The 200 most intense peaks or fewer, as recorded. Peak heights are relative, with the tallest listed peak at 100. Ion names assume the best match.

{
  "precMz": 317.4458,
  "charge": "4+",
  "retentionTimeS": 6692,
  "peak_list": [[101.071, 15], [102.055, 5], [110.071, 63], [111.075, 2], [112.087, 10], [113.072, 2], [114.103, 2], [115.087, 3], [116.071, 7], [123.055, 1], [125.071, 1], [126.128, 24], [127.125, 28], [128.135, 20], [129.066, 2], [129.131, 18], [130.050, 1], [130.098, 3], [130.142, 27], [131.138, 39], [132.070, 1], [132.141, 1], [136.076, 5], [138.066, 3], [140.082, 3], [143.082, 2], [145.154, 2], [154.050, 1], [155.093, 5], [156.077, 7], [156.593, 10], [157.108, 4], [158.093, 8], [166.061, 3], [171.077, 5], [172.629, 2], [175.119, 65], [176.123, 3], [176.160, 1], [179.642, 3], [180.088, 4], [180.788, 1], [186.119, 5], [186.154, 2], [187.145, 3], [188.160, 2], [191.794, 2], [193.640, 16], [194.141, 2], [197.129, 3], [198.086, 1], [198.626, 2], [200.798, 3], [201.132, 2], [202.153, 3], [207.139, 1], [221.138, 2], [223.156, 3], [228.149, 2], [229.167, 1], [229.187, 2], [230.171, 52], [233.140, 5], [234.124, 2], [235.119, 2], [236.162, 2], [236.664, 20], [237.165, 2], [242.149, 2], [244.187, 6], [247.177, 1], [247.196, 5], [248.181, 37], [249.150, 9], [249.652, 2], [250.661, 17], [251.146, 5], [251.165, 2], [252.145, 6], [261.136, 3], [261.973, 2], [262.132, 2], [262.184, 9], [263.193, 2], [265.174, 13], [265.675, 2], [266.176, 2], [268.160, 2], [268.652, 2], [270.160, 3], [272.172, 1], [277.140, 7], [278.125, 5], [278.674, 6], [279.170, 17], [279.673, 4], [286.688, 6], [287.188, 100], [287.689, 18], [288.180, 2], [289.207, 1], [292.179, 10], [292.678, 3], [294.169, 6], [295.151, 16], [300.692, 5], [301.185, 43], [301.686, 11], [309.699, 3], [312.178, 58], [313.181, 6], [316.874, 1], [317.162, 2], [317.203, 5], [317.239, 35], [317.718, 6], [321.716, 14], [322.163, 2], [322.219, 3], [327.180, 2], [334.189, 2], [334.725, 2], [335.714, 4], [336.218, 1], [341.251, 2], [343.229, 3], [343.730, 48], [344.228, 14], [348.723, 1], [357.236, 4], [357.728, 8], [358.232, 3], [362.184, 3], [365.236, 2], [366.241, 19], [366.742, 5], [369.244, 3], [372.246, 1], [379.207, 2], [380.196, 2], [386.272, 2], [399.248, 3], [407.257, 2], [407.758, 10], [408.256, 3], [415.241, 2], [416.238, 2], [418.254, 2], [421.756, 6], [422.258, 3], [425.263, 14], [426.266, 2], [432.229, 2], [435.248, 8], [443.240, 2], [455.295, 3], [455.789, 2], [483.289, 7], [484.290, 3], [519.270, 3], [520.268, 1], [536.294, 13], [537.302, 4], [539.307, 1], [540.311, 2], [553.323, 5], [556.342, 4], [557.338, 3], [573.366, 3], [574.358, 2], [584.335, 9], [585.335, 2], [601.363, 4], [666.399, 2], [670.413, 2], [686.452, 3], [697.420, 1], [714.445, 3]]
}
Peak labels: 175.119 is y1; 312.178 is y2; 156.593 is y2(2+); 425.263 is y3; 553.323 is y4; 386.272 is b1; 193.640 is b1(2+); 250.661 is b2(2+); 601.363 is b3; 301.185 is b3(2+); 714.445 is b4; 357.728 is b4(2+); 421.756 is b5(2+); 157.108 is y1-H2O; 158.093 is y1-NH3; 294.169 is y2-H2O; 295.151 is y2-NH3; 536.294 is y4-NH3; 268.652 is y4-NH3(2+); 483.289 is b2-NH3; 242.149 is b2-NH3(2+); 584.335 is b3-NH3; 292.179 is b3-H2O(2+); 697.420 is b4-NH3; 348.723 is b4-H2O(2+); 573.366 is a3; 686.452 is a4; 379.207 is internal-QLH; 101.071 is imm Q; 110.071 is imm H; 112.087 is imm R-NH3; 230.171 is whole tag; 126.128 is tag reporter; 127.125 is tag reporter; 128.135 is tag reporter; 129.131 is tag reporter; 130.142 is tag reporter; 131.138 is tag reporter; 111.075 is imm H 13C; 132.141 is tag reporter 13C; 176.123 is y1 13C; 194.141 is b1(2+) 13C; 251.165 is b2(2+) 13C; 292.678 is b3-H2O(2+) 13C; 301.686 is b3(2+) 13C; 313.181 is y2 13C; 358.232 is b4(2+) 13C; 422.258 is b5(2+) 13C; 426.266 is y3 13C; 484.290 is b2-NH3 13C; 537.302 is y4-NH3 13C; 585.335 is b3-NH3 13C
Possible identities:
1. (+229.16)-RNTLQLHR, 0.99
PTMs: a TMT 6/10/11-plex tag on the N-terminus
Molecular formula: C51[13C]4H96N19[15N]O14
Theoretical neutral mass: 1265.7519 Da
Bond coverage: 7 of 7
Protein match: Large ribosomal subunit protein eL15 (Rpl15, Q9CZM2)
Species: Mus musculus
Precursor neutral mass: 1265.754 Da
Stretches of unproven order: none

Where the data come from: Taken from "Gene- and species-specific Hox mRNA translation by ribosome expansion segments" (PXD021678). The sample under study is from Mus musculus. Sample details: strain: C3H/10T1/2; material: cell lysate; extract: 4xS1m aptamer RNA pulldown, RNase A eluate. Proteolysis: trypsin. Instrument: LTQ Orbitrap Elite (fragmentation by HCD).